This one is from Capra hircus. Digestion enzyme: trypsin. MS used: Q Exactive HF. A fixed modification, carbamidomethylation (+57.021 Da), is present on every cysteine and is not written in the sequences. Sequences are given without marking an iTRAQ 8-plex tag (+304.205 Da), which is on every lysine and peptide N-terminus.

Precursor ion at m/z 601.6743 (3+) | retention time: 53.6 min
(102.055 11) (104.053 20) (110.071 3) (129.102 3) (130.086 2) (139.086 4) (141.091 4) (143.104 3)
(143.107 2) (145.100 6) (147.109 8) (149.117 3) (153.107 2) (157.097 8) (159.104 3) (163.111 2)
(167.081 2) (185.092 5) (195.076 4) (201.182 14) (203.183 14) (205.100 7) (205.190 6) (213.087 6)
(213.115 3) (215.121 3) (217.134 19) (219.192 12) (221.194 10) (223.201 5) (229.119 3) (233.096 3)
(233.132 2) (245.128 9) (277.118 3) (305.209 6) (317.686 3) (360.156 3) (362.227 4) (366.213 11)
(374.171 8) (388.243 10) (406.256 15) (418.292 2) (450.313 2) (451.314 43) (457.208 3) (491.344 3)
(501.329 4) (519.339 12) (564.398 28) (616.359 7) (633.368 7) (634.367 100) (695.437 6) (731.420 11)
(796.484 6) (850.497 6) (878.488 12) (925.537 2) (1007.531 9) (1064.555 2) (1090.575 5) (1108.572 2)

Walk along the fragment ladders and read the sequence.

The precursor ion (m/z 601.6743, charge 3+) has a neutral mass of 1802.001 Da.

Start at 19.018 (water plus a proton) and follow the y series from the C-terminus:
y1 451.314: +432.296 = K(+304.21)
y2 564.398: +113.084 = L/I
y3 695.437: +131.039 = M
y4 796.484: +101.047 = T
End of the y ladder to MH+: 1006.52 = an unresolved gap

Reading the b ions from the N-terminus, with a proton (1.007) as the start:
b1 406.256: +405.249 = T with the terminal +304.21
b2 519.339: +113.083 = L/I
b3 634.367: +115.028 = D
b4 731.420: +97.053 = P
b5 878.488: +147.068 = F
b6 1007.531: +129.043 = E
b7 1108.572: +101.041 = T
Whole peptide (MH+, less water) minus the last b ion: 676.43 = an unresolved gap

Matched peptide: TLDPFETMLK. Calculated mass: 1802.011 Da. Telling L from I takes more than these masses.

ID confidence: very high, 99%
Interpreted peaks: immonium E (102.055); immonium M (104.053); int(DP-CO) (185.092); int(TM-CO) (205.100); int(DP) (213.087); int(PF-CO) (217.134); int(LD) (229.119); int(TM) (233.096); int(PF) (245.128); int(FE) (277.118); tag ion (305.209); int(PFE) (374.171); b1 (406.256); y1 (451.314); a2 (491.344); b2-H2O (501.329); b2 (519.339); y2 (564.398); b3-H2O (616.359); b3 (634.367); y3 (695.437); b4 (731.420); y4 (796.484); b5 (878.488); b6 (1007.531); b7-H2O (1090.575); b7 (1108.572)